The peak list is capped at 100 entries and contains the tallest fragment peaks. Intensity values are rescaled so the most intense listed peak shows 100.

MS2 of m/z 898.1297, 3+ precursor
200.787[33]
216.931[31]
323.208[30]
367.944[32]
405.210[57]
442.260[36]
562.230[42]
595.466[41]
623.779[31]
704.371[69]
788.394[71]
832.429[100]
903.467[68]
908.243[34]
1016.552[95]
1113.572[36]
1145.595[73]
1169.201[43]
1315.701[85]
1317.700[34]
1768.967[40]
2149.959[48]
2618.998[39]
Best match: SSHSYIITGGLGGFGLELAQWLTER
Probability: 90%
Alternatives: none found
Formula: C122H186N32O37
Backbone bonds with an ion: 9 of 24
Protein match: Fatty acid synthase (FASN, A0A671VFH0)
Protein positions: 1908-1932
Species: Sparus aurata
Residues whose order the peaks leave open: S1-Y5, T8-F14, G15-L16, W21-L22, T23-R25
Peak assignments: y3 405.210 | b5 562.230 | y5 704.371 | b7 788.394 | y6 832.429 | y7 903.467 | y8 1016.552 | y9 1145.595 | y11 1315.701

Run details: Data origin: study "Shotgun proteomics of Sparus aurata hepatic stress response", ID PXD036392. The sample material stems from Sparus aurata. Proteins were digested with trypsin. Instrument = Q Exactive.